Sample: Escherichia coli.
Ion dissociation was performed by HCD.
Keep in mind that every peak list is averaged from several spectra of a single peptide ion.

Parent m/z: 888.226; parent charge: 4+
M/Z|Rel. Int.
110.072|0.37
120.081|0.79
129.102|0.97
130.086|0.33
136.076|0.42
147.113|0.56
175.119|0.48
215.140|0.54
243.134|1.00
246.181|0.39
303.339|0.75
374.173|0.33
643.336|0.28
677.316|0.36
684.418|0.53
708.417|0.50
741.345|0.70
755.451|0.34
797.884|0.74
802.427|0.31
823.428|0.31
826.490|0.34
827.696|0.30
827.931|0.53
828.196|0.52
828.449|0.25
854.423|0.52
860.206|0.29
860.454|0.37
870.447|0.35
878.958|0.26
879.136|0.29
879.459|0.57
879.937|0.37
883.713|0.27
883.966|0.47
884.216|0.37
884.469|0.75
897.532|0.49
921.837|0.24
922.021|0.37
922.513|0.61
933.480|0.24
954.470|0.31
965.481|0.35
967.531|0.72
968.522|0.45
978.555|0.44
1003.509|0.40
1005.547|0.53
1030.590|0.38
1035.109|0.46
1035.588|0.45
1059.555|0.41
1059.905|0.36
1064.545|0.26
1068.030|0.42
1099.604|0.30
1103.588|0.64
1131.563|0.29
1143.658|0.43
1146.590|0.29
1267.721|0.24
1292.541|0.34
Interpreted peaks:
| m/z | ion |
|---|---|
| 110.07 | Imm-H |
| 129.10 | y1-H2O |
| 130.09 | y1-NH3 |
| 136.08 | Imm-Y |
| 147.11 | y1 |
| 215.14 | a2 |
| 243.13 | b2 |
| 246.18 | y2 |
| 374.17 | b3 |
| 677.32 | b11 2+ |
| 708.42 | y13 2+ |
| 741.35 | b12 2+ |
| 797.88 | b13 2+ |
| 827.70 | y29 4+ |
| 854.42 | b14 2+ |
| 883.71 | precursor-H2O 4+ |
| 883.97 | precursor-NH3 4+ |
| 884.22 | precursor-NH3 4+ M+1 |
| 884.47 | precursor-NH3 4+ M+2 |
| 921.84 | y25 3+ |
| 922.02 | y17 2+ |
| 922.51 | y17 2+ M+1 |
| 965.48 | b25 3+ |
| 967.53 | y26 3+ |
| 978.56 | y18 2+ |
| 1030.59 | y9 |
| 1035.11 | y19 2+ |
| 1059.56 | y28 3+ |
| 1059.91 | y28 3+ M+1 |
| 1064.55 | b28 3+ |
| 1068.03 | b18 2+ |
| 1131.56 | b20-NH3 2+ |
| 1143.66 | y10 |
Best match: LEMYLHEAQTHQLLAQLDSGKLDC(+57.02)VILALVK
ID confidence: 0.99
Modifications: carbamidomethylation on C24 | Share of listed intensity explained: 55% | Bond coverage: 15 of 30 | Residues whose order the peaks leave open: L1-E2, Y4-L5, E7-H11, A15-D18, S19-K21, D23-V25, I26-A28